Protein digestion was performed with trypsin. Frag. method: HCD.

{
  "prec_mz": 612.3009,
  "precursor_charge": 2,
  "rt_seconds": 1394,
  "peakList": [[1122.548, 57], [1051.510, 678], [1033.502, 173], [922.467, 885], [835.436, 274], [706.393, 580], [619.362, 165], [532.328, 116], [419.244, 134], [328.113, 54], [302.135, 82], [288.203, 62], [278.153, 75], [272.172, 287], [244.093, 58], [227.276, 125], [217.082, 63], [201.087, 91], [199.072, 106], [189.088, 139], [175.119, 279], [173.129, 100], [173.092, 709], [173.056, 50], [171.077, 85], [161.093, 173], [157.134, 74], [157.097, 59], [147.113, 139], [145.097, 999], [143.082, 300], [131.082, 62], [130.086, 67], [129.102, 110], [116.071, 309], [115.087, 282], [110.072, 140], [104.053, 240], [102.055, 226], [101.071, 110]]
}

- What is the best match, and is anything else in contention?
  TAESESSLMLR
Confidence in the match: very strong

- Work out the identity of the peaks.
  102.055  immonium E
104.053  immonium M
145.097  a2
173.092  b2
175.119  y1
189.088  ES-CO internal
199.072  ES-H2O internal
201.087  AE internal
217.082  ES internal
288.203  y2
302.135  b3
419.244  y3
532.328  y4
619.362  y5
706.393  y6
835.436  y7
922.467  y8
1033.502  y9-H2O
1051.510  y9
1122.548  y10

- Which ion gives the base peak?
  Ion a2 is the peak at m/z 145.097: the first 2 residues (TA), charge 1+, minus CO.

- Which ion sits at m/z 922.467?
  The annotation at m/z 922.467 is y8, which stands for the last 8 residues (SESSLMLR), charge 1+.

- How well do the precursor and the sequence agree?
  +0.7 ppm, based on a calculated m/z of 612.3005.

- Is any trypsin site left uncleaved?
  There are none.